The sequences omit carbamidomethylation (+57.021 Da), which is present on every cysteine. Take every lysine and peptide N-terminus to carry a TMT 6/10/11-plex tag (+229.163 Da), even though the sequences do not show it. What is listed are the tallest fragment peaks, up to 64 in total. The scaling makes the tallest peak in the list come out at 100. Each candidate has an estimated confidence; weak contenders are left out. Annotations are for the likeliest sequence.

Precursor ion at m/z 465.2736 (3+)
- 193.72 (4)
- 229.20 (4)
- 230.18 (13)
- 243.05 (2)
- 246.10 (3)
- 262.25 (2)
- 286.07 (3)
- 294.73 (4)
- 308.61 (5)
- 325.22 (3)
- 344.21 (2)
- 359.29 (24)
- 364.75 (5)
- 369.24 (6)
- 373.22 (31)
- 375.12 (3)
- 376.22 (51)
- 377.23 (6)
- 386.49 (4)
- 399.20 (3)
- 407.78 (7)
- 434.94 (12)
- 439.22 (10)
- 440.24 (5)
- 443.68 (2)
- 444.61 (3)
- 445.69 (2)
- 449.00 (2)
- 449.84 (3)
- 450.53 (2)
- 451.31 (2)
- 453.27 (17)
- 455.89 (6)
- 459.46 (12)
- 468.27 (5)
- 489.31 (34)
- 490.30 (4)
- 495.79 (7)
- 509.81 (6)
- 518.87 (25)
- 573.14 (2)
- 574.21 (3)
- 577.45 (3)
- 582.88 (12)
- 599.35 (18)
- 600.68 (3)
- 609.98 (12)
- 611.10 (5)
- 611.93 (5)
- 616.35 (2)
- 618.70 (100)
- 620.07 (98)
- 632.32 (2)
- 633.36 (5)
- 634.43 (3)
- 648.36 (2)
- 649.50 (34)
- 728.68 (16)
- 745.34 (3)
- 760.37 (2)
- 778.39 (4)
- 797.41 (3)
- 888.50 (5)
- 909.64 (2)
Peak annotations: y1 = 376.22; y2 = 489.31; y3 = 649.50; y4 = 778.39; b3 = 616.35; b4 = 745.34; b4++ = 373.22; b5++ = 453.27; b6++ = 509.81; y1-NH3 = 359.29; b2-NH3 = 468.27; b3-NH3 = 599.35; prec-H2O+++ = 459.46; y1 isotope = 377.23; y2 isotope = 490.30
Proposed sequence: RVMECLK
Estimated probability: 99%
Modifications: only the fixed ones
Error: +0.2 ppm
Share of listed intensity explained: 36%
Bond coverage: 4 of 6
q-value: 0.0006
Precursor neutral mass: 1392.799 Da
Order not fixed by the main ion series: R1-M3

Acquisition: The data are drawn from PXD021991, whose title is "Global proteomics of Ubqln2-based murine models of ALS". The study covers Homo sapiens and Mus musculus. The sample: material: hippocampus; tmt channels: Ubqln2 knockout and wild type littermates mixed; method: TMT10-plex SPS-MS3, Orbitrap Fusion; fraction: 2. Protease for the digest: trypsin. Fragmentation technique: CID. Fragments were measured at unit resolution, so match them within 0.5 m/z.